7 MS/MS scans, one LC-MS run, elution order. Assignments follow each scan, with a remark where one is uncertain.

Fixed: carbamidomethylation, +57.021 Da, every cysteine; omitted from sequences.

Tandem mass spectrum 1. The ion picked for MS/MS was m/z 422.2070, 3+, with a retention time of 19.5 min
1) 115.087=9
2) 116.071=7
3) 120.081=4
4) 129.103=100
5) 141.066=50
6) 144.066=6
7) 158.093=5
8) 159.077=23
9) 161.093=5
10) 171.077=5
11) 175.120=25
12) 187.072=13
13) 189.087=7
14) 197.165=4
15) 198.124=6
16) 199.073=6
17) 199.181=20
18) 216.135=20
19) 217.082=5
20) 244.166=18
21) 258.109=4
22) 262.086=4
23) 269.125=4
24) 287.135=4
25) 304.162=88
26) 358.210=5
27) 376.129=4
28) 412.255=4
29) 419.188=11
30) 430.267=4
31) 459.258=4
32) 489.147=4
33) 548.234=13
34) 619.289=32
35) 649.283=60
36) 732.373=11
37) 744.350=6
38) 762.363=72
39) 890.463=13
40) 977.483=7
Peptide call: ADTSKLTEDER
Match probability: 99%
Precursor mass error: +3.9 ppm; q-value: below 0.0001
Marked peaks: 158.093 (y1-NH3), 159.077 (a2), 161.093 (internal TS-CO), 171.077 (internal TS-H2O), 175.120 (y1), 187.072 (b2), 189.087 (internal TS), 198.124 (internal SK-H2O), 199.073 (internal DT-H2O), 216.135 (internal SK), 217.082 (internal DT), 287.135 (y2-NH3), 304.162 (y2), 419.188 (y3), 430.267 (internal TSKL), 548.234 (y4), 649.283 (y5), 744.350 (y6-H2O), 762.363 (y6), 890.463 (y7), 977.483 (y8)

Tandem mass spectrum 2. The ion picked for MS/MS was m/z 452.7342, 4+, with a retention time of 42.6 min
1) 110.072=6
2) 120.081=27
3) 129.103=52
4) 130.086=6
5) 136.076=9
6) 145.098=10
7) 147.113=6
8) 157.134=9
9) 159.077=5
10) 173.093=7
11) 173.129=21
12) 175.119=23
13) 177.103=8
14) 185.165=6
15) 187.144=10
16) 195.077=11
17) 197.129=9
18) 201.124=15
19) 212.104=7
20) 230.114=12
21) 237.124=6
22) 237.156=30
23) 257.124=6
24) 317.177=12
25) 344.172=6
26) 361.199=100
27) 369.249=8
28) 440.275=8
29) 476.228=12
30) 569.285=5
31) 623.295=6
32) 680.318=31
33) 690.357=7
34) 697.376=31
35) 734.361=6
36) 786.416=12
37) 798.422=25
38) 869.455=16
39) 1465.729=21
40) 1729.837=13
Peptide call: TQISIRDEGKGFDWR
Match probability: 99%
Precursor mass error: +3.5 ppm; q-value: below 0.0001
Marked peaks: 120.081 (imm F), 175.119 (y1), 212.104 (b2-H2O), 230.114 (b2), 344.172 (y2-NH3), 361.199 (y2), 476.228 (y3), 623.295 (y4), 680.318 (y5), 1465.729 (y12)
Apparently also in the isolation window: TADKTYTSLTVVLATGAEHRK, 5+, precursor 453.25. Ions: 147.113 (y1), 173.093 (b2), 440.275 (y3), 697.376 (y6), 798.422 (y7), 869.455 (y8)

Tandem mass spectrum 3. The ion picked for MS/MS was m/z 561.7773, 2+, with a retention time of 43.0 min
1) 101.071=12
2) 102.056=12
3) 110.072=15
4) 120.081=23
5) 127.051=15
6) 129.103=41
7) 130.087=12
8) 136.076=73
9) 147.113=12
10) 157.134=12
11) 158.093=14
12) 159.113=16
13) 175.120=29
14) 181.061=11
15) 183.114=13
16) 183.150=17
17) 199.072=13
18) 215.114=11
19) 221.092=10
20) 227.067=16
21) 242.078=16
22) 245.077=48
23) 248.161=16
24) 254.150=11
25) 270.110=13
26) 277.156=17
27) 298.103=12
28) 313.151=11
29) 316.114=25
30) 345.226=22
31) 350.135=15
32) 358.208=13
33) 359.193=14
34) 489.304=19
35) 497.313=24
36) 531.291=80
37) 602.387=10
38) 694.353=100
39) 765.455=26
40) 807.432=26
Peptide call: EDALYGEIGR
Match probability: 99%
Precursor mass error: +4.2 ppm; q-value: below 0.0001
Marked peaks: 102.056 (a1), 136.076 (imm Y), 158.093 (y1-NH3), 175.120 (y1), 215.114 (y2-NH3), 221.092 (internal YG), 227.067 (b2-H2O), 245.077 (b2), 277.156 (internal LY), 298.103 (b3-H2O), 316.114 (b3), 345.226 (y3), 350.135 (internal YGE), 531.291 (y5), 694.353 (y6), 807.432 (y7)

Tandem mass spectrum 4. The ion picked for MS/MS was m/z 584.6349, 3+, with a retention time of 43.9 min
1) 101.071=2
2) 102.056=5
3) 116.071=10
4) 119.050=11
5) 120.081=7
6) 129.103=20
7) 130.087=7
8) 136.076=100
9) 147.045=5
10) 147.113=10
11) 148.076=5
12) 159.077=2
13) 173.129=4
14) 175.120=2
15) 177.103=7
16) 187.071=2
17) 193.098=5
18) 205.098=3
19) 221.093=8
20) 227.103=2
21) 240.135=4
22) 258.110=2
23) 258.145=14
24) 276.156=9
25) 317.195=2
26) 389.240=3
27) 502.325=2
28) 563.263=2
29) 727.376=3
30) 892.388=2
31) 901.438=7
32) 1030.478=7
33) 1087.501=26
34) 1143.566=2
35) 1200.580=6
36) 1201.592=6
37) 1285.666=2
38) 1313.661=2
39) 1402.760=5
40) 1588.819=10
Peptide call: YGEALRAEASSDLIEK
Match probability: 90%
Precursor mass error: +5.2 ppm; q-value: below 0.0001
Marked peaks: 102.056 (imm E), 129.103 (y1-H2O), 130.087 (y1-NH3), 136.076 (imm Y), 147.113 (y1), 159.077 (internal AS), 187.071 (internal GE), 193.098 (a2), 221.093 (b2), 258.110 (internal GEA), 258.145 (y2-H2O), 276.156 (y2), 389.240 (y3), 502.325 (y4), 1402.760 (y13), 1588.819 (y15)

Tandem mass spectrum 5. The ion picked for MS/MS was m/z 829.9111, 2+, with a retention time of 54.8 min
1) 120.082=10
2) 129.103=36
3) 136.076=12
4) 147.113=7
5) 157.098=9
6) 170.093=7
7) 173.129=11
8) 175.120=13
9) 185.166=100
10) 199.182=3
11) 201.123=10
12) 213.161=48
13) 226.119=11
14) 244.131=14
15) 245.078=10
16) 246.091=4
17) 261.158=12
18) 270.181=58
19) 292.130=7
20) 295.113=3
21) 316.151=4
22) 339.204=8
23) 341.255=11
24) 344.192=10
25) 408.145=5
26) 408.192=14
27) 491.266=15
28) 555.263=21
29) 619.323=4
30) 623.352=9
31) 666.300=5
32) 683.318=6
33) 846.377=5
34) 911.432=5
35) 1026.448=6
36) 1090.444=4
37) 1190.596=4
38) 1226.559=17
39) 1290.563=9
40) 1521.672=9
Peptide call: IVGVSLDEYQFM[Oxidation]NK
Match probability: 99%
Precursor mass error: +3.3 ppm; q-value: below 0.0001
Marked peaks: 120.082 (imm F), 129.103 (y1-H2O), 136.076 (imm Y), 147.113 (y1), 157.098 (internal VG), 173.129 (internal SL-CO), 185.166 (a2), 201.123 (internal SL), 213.161 (b2), 244.131 (y2-NH3), 245.078 (internal DE), 261.158 (y2), 270.181 (b3), 292.130 (internal YQ), 295.113 (internal FM[Oxidation]), 316.151 (internal SLD), 344.192 (y3-CH4SO), 408.192 (y3), 491.266 (y4-CH4SO), 555.263 (y4), 619.323 (y5-CH4SO), 666.300 (y5-NH3), 683.318 (y5), 846.377 (y6), 911.432 (y7-CH4SO), 1026.448 (y8-CH4SO), 1090.444 (y8), 1290.563 (y10)

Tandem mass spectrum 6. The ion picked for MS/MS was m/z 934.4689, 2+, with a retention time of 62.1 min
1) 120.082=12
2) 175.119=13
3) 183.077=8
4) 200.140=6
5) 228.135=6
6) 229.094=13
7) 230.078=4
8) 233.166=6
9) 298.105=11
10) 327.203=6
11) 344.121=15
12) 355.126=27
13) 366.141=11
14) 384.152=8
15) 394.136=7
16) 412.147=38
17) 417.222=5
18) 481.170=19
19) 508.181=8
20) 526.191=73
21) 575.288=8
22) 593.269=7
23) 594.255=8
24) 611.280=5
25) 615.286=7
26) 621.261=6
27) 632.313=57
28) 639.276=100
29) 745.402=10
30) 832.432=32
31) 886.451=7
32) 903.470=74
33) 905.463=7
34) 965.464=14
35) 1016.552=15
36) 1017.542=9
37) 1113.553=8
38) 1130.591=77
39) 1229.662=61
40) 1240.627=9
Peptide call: [Gln->pyro-Glu]-QADGGNIVNIASIGGTNGAR
Match probability: 99%
Precursor mass error: +2.6 ppm; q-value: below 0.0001
Marked peaks: 175.119 (y1), 183.077 (b2), 200.140 (internal NI-CO), 228.135 (internal NI), 229.094 (internal GGN), 230.078 (internal DGG), 298.105 (b3), 327.203 (internal NIV), 344.121 (internal DGGN), 355.126 (b4), 384.152 (a5), 394.136 (b5-H2O), 412.147 (b5), 417.222 (y4), 508.181 (b6-H2O), 526.191 (b6), 575.288 (y6), 611.280 (a7), 615.286 (y7-NH3), 621.261 (b7-H2O), 632.313 (y7), 639.276 (b7), 745.402 (y8), 832.432 (y9), 903.470 (y10), 965.464 (b10), 1016.552 (y11), 1130.591 (y12), 1229.662 (y13)

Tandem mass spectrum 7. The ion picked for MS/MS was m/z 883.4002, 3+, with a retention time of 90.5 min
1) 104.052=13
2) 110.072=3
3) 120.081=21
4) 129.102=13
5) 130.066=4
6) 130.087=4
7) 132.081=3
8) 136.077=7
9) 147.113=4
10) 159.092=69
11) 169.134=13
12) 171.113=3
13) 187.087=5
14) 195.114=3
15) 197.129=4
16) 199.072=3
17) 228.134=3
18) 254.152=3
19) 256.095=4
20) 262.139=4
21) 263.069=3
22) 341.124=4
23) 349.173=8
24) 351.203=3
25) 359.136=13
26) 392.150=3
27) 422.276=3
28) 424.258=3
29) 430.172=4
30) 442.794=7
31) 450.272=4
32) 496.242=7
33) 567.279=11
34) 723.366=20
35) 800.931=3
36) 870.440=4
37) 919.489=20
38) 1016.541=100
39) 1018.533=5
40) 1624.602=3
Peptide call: DGWAGMFDEFDM[Oxidation]LTPPVGVAFSDK
Match probability: 50%
Close rivals: DGWAGM[Oxidation]FDEFDMLTPPVGVAFSDK (35%)
Marked peaks for the leading candidate: 104.052 (imm M), 120.081 (imm F), 129.102 (y1-H2O), 130.087 (y1-NH3), 147.113 (y1), 159.092 (imm W), 169.134 (internal PV-CO), 171.113 (internal VA), 195.114 (internal PP), 197.129 (internal PV), 228.134 (internal GVA), 254.152 (internal PVG), 262.139 (y2), 263.069 (internal DM[Oxidation]), 341.124 (b3-H2O), 349.173 (y3), 351.203 (internal PPVG), 359.136 (b3), 424.258 (internal PVGVA), 430.172 (b4), 450.272 (internal PPVGV), 496.242 (y4), 567.279 (y5), 723.366 (y7), 919.489 (y9), 1016.541 (y10)

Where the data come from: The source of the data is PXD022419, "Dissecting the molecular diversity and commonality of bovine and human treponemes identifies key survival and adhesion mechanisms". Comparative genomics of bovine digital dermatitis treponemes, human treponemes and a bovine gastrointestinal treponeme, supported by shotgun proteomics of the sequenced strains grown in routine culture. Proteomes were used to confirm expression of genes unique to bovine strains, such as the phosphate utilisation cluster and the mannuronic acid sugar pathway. Conditions of this sample: material: cell pellet. Proteins were cut into peptides with trypsin. MS used: Q Exactive.